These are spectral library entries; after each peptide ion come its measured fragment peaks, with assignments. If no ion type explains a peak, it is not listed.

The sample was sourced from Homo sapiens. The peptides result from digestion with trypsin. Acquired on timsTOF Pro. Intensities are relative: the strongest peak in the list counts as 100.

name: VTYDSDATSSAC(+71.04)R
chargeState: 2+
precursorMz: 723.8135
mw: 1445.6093
mz: [533.219,594.265,695.313,766.355,968.410,1083.437,1246.510]
I: [21.42,73.65,38.61,31.90,100.00,78.31,26.34]
assignment: ["y10-H2O 2+","y5","y6","y7","y9","y10","y11"]
Confidence in the match: very strong, 99%